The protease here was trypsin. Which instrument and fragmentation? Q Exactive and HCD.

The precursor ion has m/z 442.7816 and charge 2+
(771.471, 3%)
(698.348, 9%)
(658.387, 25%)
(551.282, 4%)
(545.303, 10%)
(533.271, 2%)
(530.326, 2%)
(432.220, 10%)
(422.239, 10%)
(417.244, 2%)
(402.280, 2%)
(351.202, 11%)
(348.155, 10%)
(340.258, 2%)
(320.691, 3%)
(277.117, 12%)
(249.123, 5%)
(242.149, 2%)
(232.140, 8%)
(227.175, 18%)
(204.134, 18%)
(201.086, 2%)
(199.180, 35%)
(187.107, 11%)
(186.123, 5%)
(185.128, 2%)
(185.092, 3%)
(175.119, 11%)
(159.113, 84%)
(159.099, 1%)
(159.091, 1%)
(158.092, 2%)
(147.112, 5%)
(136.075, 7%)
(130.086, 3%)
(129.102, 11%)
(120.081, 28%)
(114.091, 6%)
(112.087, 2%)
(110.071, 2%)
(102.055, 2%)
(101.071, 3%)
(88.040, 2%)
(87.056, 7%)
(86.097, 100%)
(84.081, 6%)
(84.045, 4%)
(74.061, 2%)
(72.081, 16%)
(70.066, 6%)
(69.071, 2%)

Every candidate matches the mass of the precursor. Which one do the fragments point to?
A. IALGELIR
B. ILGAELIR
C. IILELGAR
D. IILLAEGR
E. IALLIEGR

Answer D: IILLAEGR.

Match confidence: very strong, 99%
Ions assigned: 84.045 -> imm(E-H2O) | 86.097 -> imm(L/I) | 102.055 -> imm(E) | 112.087 -> imm(R-NH3) | 158.092 -> y1-NH3 | 175.119 -> y1 | 185.128 -> internal LA | 199.180 -> a2 | 201.086 -> internal AE | 227.175 -> b2 | 232.140 -> y2 | 320.691 -> y6-H2O(2+) | 340.258 -> b3 | 432.220 -> y4 | 545.303 -> y5 | 658.387 -> y6 | 771.471 -> y7
Likely interfering peptide: SVFEAFGK, 2+, precursor 442.73. Ions: 147.112 -> y1 | 187.107 -> b2 | 204.134 -> y2 | 351.202 -> y3 | 422.239 -> y4 | 551.282 -> y5 | 698.348 -> y6